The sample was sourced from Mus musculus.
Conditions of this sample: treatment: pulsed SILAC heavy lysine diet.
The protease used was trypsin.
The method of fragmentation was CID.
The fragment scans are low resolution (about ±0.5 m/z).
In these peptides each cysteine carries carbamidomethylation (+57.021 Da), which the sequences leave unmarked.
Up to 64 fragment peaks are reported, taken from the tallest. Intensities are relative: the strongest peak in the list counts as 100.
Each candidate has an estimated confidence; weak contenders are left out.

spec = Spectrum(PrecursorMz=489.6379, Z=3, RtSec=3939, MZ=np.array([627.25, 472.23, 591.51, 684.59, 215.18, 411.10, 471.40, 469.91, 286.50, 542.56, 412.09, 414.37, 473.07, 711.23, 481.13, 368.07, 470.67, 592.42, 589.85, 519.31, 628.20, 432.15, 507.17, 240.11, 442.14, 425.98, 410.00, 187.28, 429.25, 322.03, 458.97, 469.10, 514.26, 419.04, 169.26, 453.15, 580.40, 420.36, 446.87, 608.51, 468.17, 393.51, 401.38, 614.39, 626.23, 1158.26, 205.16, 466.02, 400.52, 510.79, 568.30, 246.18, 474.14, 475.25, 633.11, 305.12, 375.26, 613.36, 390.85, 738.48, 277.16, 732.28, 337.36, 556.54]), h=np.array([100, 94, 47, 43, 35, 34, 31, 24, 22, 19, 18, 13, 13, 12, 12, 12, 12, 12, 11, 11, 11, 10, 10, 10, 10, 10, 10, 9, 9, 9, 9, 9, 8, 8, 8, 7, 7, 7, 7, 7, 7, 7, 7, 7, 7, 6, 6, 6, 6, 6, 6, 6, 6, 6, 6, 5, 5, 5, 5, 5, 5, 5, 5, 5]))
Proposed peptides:
  VDAPSLK[Label:13C(6)]GLINLSK[Label:13C(6)] (0.99)
Modifications: a heavy SILAC label on K7 and a heavy SILAC label on K14
Chemical formula: C53[13C]12H115N17O20
Calculated mass: 1465.8907 Da
Protein match: Decorin (Dcn, P28654)
Protein's organism: Mus musculus
Measured neutral mass: 1465.892 Da
Peak assignments: 187.28 -> a2 | 215.18 -> b2 | 240.11 -> y2 | 580.40 -> y5 | 591.51 -> y11++ | 614.39 -> b12++ | 627.25 -> y12++ | 684.59 -> y13++